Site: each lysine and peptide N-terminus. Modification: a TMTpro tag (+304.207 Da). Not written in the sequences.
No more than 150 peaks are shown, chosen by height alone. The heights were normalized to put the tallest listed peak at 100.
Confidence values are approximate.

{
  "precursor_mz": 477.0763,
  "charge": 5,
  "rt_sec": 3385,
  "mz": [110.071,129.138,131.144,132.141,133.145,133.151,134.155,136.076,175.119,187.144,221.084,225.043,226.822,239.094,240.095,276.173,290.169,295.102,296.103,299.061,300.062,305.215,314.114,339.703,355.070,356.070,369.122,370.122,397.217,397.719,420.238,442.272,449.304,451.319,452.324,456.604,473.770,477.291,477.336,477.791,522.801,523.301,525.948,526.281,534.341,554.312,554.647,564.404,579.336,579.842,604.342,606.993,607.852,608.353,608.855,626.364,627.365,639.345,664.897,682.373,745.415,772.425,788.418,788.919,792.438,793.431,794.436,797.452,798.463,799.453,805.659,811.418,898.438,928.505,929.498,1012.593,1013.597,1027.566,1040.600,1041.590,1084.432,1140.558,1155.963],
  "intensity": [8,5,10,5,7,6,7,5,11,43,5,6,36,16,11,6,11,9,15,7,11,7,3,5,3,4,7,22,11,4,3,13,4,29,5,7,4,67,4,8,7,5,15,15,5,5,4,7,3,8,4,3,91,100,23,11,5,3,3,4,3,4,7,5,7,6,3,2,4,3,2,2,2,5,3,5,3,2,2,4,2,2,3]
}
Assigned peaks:
* 451.319 = y(1)
* 564.404 = y(2)
* 442.272 = b(1)
* 579.336 = b(2)
* 290.169 = b(2)++
* 339.703 = b(3)++
* 793.431 = b(4)
* 397.217 = b(4)++
* 788.418 = b(11)++
* 525.948 = b(11)+++
* 110.071 = immonium H
* 305.215 = tag ion
* 129.138 = reporter ion
* 131.144 = reporter ion
* 132.141 = reporter ion
* 133.145 = reporter ion
* 133.151 = reporter ion
* 134.155 = reporter ion
* 397.719 = b(4)++ isotope
* 452.324 = y(1) isotope
* 526.281 = b(11)+++ isotope
* 788.919 = b(11)++ isotope
* 794.436 = b(4) isotope
Peptide matches:
1) HHVDVGQIRDNLEIK (confident)
Modified residues: only the fixed ones | Mass error: -0.9 ppm | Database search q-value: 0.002 | Order not fixed by the main ion series: V5-N11, L12-E13

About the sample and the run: Protease for the digest: trypsin. Acquisition instrument: Orbitrap Fusion Lumos.